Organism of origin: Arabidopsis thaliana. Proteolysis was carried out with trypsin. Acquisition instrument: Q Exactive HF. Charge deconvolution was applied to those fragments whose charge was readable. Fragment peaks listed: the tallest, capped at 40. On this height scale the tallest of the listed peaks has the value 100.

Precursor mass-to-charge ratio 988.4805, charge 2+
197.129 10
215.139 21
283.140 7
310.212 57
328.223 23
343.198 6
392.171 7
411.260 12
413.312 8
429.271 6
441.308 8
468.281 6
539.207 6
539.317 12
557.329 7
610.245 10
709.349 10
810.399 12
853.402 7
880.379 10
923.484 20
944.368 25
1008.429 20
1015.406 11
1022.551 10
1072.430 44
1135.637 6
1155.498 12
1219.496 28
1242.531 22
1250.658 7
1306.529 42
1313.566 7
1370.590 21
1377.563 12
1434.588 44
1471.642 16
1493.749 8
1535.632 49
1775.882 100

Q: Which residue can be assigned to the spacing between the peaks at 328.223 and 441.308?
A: Subtraction gives 113.085, which matches the residue mass of leucine or isoleucine (L/I) (113.084).

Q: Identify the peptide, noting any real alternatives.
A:
1. ITIITGASFGAGNYAM[Oxidation]C[Carbamidomethyl]GR - strong, 90%

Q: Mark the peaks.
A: 310.212 b3-H2O; 1535.632 y15; 1434.588 y14; 1072.430 y10; 1306.529 y12; 1219.496 y11; 944.368 y8; 328.223 b3; 1242.531 y12-CH4SO; 215.139 b2; 1370.590 y14-CH4SO; 1008.429 y10-CH4SO; 1471.642 y15-CH4SO; 1155.498 y11-CH4SO; 1377.563 y13; 1015.406 y9; 197.129 b2-H2O; 610.245 y5; 413.312 a4; 441.308 b4; 392.171 y3; 1313.566 y13-CH4SO; 539.207 y4; 429.271 int TIIT; 343.198 int ITGA

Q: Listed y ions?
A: y3, y4, y5, y8, y9, y10, y11, y12, y13, y14 and y15.

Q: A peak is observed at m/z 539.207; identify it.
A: The peak at m/z 539.207 comes from y4, that is, the last 4 residues (MCGR), charge 1+.